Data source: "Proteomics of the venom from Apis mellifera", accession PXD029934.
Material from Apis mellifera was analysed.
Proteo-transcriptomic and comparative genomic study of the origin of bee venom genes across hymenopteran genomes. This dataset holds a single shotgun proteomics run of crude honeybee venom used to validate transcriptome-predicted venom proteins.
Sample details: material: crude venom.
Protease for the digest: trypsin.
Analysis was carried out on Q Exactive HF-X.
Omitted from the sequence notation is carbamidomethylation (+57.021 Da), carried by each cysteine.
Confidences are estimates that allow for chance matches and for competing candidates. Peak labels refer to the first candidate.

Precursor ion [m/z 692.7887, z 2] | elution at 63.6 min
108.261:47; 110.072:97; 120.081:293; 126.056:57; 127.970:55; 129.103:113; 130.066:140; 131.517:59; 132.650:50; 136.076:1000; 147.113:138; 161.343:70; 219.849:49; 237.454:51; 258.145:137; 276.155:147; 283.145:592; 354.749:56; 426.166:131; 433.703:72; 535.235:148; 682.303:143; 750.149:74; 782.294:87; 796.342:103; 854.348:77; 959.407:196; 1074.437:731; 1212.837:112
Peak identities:
147.11	y1
276.16	y2
535.24	y5
682.30	y6
796.34	y7
959.41	y8
1074.44	y9
426.17	b3
129.10	y1-H2O
258.15	y2-H2O
283.15	a2
120.08	imm. F
136.08	imm. Y
Top hit: YFDYNFGSDEK
ID confidence: high
Alternatives: -
Mods: none | Chemical formula: C64H81N13O22 | Precursor mass error: +0.7 ppm | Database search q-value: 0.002 | Observed mass: 1383.563 Da | Order not shown by the fragments: Y1-F2, G7-D9